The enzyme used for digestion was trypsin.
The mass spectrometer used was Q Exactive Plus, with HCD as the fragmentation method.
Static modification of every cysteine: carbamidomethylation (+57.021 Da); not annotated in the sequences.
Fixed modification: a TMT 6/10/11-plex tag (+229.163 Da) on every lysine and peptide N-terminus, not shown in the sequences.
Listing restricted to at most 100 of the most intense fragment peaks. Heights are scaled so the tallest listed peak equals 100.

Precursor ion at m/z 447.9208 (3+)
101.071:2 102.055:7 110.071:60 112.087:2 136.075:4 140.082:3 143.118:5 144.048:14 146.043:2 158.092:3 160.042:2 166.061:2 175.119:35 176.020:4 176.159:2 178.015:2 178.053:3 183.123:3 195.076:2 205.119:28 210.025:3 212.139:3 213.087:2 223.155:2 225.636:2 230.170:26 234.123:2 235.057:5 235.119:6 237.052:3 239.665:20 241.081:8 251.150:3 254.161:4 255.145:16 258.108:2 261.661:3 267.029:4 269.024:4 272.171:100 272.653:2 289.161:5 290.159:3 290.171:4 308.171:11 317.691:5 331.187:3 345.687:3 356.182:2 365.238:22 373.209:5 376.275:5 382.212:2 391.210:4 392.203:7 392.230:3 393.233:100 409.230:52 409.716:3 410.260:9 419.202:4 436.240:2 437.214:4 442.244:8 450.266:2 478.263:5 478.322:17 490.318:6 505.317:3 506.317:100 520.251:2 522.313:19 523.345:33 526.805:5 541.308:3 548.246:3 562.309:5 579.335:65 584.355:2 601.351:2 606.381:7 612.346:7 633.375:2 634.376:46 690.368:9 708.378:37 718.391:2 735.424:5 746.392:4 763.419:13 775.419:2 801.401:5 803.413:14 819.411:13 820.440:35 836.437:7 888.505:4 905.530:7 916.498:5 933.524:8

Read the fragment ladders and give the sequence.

The precursor has m/z 447.9208 and charge 3+, which gives a neutral mass of 1340.741 Da.

y series, read from the C-terminus, starting from water plus a proton (19.018):
y1 175.119: +156.101 = R
y2 272.171: +97.052 = P
y3 409.230: +137.059 = H
y4 522.313: +113.083 = L/I
y5 579.335: +57.022 = G
y6 708.378: +129.043 = E
y7 836.437: +128.059 = Q
The last y ion falls 505.31 short of MH+, which corresponds to a gap that may be L/I + Y, after taking off the terminal +229.16 (this step gives no order)

From the N-terminus, the b series, with one proton (1.007) as its origin:
b1 393.233: +392.226 = Y with the terminal +229.16
b2 506.317: +113.084 = L/I
b3 634.376: +128.059 = Q
b4 763.419: +129.043 = E
b5 820.440: +57.021 = G
b6 933.524: +113.084 = L/I
Last b ion to whole peptide (MH+, less water): 390.21 = an open gap

matched_peptide = YIQEGLHPR; calculated_mass = 1340.740 Da. These steps cannot tell L from I.

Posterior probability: 99%
Peak annotations: 175.119: y1 +R, 272.171: y2 +P, 409.230: y3 +H, 205.119: y3²⁺, 522.313: y4 +L, 261.661: y4²⁺, 579.335: y5 +G, 290.171: y5²⁺, 708.378: y6 +E, 836.437: y7 +Q, 393.233: b1 +Y, 506.317: b2 +I, 634.376: b3 +Q, 763.419: b4 +E, 820.440: b5 +G, 933.524: b6 +L, 158.092: y1-NH3, 254.161: y2-H2O, 255.145: y2-NH3, 392.203: y3-NH3, 562.309: y5-NH3, 690.368: y6-H2O, 345.687: y6-H2O²⁺, 819.411: y7-NH3, 409.716: y7-H2O²⁺, 746.392: b4-NH3, 803.413: b5-NH3, 916.498: b6-NH3, 365.238: a1, 478.322: a2, 606.381: a3, 735.424: a4, 905.530: a6, 442.244: precursor-NH3³⁺, 223.155: int LH-CO, 235.119: int HP, 251.150: int LH, 258.108: int QE, 308.171: int GLH, 437.214: int EGLH, 101.071: immonium Q, 102.055: immonium E, 110.071: immonium H, 112.087: immonium R-NH3, 136.075: immonium Y, 230.170: cleaved tag